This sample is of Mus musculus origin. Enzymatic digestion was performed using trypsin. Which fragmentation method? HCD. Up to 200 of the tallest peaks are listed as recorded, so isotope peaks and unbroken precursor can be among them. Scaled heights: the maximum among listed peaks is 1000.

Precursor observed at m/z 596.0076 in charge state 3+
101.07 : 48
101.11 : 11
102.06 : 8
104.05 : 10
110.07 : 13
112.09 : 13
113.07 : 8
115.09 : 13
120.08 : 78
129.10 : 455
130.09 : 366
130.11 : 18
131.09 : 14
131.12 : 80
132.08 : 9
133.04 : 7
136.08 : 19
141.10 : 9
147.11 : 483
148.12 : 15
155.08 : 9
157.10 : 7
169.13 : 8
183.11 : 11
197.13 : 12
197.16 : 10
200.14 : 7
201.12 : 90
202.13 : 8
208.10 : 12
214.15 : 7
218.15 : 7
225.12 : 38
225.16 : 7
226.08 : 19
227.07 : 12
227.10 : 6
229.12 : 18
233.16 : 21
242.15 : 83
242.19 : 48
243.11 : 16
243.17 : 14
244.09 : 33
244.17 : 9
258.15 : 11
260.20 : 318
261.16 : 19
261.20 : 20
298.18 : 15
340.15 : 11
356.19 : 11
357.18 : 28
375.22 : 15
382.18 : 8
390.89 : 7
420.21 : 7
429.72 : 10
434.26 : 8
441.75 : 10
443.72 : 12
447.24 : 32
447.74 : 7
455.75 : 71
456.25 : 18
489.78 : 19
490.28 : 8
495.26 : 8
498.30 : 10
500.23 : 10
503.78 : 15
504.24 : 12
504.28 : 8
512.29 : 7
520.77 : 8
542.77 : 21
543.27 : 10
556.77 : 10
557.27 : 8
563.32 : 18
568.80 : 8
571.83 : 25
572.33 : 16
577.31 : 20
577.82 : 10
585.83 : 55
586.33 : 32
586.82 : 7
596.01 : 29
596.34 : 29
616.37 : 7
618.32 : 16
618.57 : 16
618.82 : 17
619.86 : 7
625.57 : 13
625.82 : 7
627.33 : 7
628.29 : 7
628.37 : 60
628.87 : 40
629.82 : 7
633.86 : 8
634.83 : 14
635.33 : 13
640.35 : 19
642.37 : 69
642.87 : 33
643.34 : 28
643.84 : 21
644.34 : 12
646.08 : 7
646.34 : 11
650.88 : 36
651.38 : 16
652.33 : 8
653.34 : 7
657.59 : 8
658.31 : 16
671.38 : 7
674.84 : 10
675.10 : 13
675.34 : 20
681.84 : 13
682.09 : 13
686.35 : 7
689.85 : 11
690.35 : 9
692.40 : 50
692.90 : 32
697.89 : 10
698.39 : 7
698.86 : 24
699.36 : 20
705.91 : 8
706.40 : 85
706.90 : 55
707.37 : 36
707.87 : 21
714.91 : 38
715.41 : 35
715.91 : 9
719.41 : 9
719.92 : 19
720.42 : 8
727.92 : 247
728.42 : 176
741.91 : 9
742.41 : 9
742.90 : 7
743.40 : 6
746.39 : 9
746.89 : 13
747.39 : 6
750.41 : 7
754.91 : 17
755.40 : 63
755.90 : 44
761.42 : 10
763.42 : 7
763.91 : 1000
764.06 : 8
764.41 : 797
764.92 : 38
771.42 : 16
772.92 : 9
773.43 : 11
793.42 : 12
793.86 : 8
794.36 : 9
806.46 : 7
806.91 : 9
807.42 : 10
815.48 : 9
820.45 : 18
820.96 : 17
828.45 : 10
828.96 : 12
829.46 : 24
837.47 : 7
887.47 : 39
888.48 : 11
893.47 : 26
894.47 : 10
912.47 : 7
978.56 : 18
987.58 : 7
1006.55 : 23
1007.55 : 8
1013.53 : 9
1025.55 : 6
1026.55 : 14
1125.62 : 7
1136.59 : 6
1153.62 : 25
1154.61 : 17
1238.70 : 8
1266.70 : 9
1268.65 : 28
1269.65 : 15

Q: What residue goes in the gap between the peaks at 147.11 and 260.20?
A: Difference 113.09, in line with leucine or isoleucine (L/I) (residue mass 113.08).

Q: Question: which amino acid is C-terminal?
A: Lysine, i.e. K.

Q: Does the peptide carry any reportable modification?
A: Modifications to report: none.

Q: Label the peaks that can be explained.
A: 147.11 y(1) | 260.20 y(2) | 375.22 y(3) | 616.37 y(5) | 242.15 b(2) | 356.19 b(3) | 640.35 b(5) | 455.75 b(8)++ | 512.29 b(9)++ | 585.83 b(10)++ | 642.37 b(11)++ | 706.40 b(12)++ | 763.91 b(13)++ | 820.45 b(14)++ | 129.10 y(1)-H2O | 130.09 y(1)-NH3 | 242.19 y(2)-H2O | 243.17 y(2)-NH3 | 828.45 y(14)-NH3++ | 225.12 b(2)-NH3 | 893.47 b(8)-NH3 | 447.24 b(8)-NH3++ | 1006.55 b(9)-NH3 | 503.78 b(9)-NH3++ | 1153.62 b(10)-NH3 | 577.31 b(10)-NH3++ | 1266.70 b(11)-NH3 | 633.86 b(11)-NH3++ | 697.89 b(12)-NH3++ | 754.91 b(13)-H2O++ | 755.40 b(13)-NH3++ | 214.15 a(2) | 596.01 parent+++ | 201.12 internal DI-CO | 229.12 internal DI | 233.16 internal IF-CO | 243.11 internal QN | 244.09 internal QD | 261.16 internal IF | 357.18 internal LQD | 504.24 internal FLQD | 101.07 Q immonium | 101.11 K immonium | 112.09 R-NH3 immonium | 120.08 F immonium | 130.11 y(1)-H2O iso1 | 131.09 y(1)-NH3 iso1 | 148.12 y(1) iso1 | 202.13 internal DI-CO iso1 | 261.20 y(2) iso1 | 447.74 b(8)-NH3++ iso1 | 456.25 b(8)++ iso1 | 504.28 b(9)-NH3++ iso1 | 577.82 b(10)-NH3++ iso1 | 586.33 b(10)++ iso1 | 596.34 parent+++ iso1 | 642.87 b(11)++ iso1 | 698.39 b(12)-NH3++ iso1 | 706.90 b(12)++ iso1 | 755.90 b(13)-NH3++ iso1 | 764.41 b(13)++ iso1 | 764.92 b(13)++ iso2 | 820.96 b(14)++ iso1 | 828.96 y(14)-NH3++ iso1 | 829.46 y(14)-NH3++ iso2 | 894.47 b(8)-NH3 iso1 | 1007.55 b(9)-NH3 iso1

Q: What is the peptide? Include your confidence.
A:
- LQNQRGGRIFLQDIK - near certain, 99%